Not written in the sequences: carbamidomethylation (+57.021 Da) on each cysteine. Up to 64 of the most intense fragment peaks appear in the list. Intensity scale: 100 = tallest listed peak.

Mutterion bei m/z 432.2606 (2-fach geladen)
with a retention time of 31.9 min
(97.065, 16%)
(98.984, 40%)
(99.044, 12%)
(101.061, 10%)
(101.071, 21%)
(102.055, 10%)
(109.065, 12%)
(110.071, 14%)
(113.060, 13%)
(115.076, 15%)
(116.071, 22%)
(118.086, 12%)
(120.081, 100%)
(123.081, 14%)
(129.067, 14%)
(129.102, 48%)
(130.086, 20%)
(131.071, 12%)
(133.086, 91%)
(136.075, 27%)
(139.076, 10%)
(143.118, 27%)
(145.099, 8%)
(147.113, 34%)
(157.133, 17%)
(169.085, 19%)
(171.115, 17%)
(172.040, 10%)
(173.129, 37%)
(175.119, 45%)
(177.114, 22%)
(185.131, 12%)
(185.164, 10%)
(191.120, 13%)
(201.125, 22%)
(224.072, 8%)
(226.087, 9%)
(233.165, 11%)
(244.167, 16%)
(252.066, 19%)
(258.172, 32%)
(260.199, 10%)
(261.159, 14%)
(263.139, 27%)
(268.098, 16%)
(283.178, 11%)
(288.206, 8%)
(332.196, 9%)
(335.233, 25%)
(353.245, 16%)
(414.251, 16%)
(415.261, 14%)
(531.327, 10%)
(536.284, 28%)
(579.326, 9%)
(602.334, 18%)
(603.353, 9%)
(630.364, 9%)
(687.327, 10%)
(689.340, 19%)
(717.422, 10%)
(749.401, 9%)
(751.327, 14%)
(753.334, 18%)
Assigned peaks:
175.12 → y1
288.21 → y2
603.35 → y5
261.16 → b2
332.20 → b3
233.17 → a2
120.08 → imm. F
Peptide: IFAFPLR (60%)

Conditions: Proteins were subjected to digestion with trypsin. Spectra were acquired by HCD fragmentation; the instrument was Orbitrap Exploris 240.